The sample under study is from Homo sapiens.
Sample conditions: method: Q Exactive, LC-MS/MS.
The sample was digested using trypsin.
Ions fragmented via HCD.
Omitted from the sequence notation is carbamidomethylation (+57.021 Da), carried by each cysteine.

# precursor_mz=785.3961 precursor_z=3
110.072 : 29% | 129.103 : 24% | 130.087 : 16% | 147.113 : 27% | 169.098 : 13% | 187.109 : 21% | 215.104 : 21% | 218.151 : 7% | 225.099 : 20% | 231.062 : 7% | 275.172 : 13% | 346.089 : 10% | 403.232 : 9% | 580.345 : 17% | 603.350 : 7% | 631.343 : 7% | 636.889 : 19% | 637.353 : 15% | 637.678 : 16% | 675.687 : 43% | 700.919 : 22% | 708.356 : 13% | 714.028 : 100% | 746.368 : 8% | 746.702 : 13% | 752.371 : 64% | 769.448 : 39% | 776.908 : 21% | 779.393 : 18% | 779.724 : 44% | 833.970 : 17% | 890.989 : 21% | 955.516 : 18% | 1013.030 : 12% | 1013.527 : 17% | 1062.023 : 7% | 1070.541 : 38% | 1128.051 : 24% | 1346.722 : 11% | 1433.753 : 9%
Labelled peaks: y1 +K 147.113 | y2 +A 218.151 | y3 +G 275.172 | y5 +GA 403.232 | y7 +SL 603.350 | y12^2 580.345 | y13^2 +L 636.889 | y14^2 +Q 700.919 | y15^2 +H 769.448 | y16^2 +E 833.970 | y17^2 +N 890.989 | y18^2 +E 955.516 | y19^2 +D 1013.030 | y19^3 675.687 | y20^2 +N[Deamidated] 1070.541 | y20^3 714.028 | y21^2 +D 1128.051 | y21^3 752.371 | b2 +VD 215.104 | y1-18 129.103 | y1-17 130.087 | y20-17^2 1062.023 | a2 187.109 | prec-18^3 779.393 | prec-17^3 779.724 | DN[Deamidated] internal 231.062 | DN[Deamidated]D internal 346.089 | imm(H) 110.072 | y19^2 iso1 1013.527
Sequence: VDN[Deamidated]DENEHQLSLRTVSLGAGAK [99%]
Modified residues: deamidation on N3; Mass error: +6.6 ppm; Share of listed intensity explained: 83%; Bond coverage: 15 of 21; Protein's organism: Homo sapiens; Precursor neutral mass: 2353.166 Da; Residues the ladder does not order: S11-V15, S16-L17, G18-A19